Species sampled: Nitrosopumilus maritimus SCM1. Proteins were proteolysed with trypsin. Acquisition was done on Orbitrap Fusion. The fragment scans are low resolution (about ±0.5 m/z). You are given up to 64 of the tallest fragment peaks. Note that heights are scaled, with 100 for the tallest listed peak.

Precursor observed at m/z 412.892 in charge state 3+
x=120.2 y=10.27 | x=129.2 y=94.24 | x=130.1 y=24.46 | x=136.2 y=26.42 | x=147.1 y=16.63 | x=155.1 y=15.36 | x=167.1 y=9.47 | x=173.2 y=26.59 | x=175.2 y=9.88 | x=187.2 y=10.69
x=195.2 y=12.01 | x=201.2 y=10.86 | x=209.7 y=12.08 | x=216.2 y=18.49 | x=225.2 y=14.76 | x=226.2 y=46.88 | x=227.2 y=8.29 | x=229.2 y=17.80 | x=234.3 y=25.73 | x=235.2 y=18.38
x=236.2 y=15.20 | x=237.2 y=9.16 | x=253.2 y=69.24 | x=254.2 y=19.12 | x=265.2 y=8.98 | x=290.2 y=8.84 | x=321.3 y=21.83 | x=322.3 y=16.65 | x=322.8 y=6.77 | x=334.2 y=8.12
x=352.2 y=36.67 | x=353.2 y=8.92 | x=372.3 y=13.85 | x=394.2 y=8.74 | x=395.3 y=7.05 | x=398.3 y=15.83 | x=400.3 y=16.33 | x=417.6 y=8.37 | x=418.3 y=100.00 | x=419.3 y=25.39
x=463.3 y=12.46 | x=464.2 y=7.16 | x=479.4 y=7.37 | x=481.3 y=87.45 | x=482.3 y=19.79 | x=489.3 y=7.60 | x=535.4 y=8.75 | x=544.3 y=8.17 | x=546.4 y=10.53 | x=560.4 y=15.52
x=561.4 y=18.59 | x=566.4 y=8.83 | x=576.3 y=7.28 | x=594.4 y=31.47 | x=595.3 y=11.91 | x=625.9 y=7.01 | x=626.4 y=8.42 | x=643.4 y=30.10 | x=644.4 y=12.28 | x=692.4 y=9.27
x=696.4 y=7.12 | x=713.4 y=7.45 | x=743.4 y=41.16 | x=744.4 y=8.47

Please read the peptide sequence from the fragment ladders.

Precursor (3+) at m/z 412.892: neutral mass 1235.654 Da.

Beginning at water plus a proton (19.018), read the y ions from the C-terminus:
y1 147.1: +128.1 = K/Q
y2 234.3: +87.2 = S
y3 321.3: +87.0 = S
y4 418.3: +97.0 = P
y5 546.4: +128.1 = K/Q
y6 643.4: +97.0 = P
Last y -> MH+ (whole peptide): 593.3 = an open gap

Series: b; read from: N-terminus; start: a proton (1.007):
b2 253.2: +252.2 = a gap that fits D + H (order open)
b3 352.2: +99.0 = V
b4 481.3: +129.1 = E
b5 594.4: +113.1 = L/I

These singly charged ions give only part of the sequence: [252.2]VELP(K/Q)PSS(K/Q). L is written for L/I.

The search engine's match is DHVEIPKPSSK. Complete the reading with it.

DH weighs 252.086, for the gap of 252.2.
Peptide mass: 1235.651 Da (calculated).

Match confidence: 99%
Peak labels: 129.2 y1-H2O | 147.1 y1 | 216.2 y2-H2O | 225.2 a2 | 234.3 y2 | 253.2 b2 | 321.3 y3 | 334.2 b3-H2O | 352.2 b3 | 353.2 b3 isotope | 400.3 y4-H2O | 418.3 y4 | 419.3 y4 isotope | 463.3 b4-H2O | 481.3 b4 | 482.3 b4 isotope | 546.4 y5 | 561.4 y10++ | 576.3 b5-H2O | 594.4 b5 | 595.3 b5 isotope | 643.4 y6 | 644.4 y6 isotope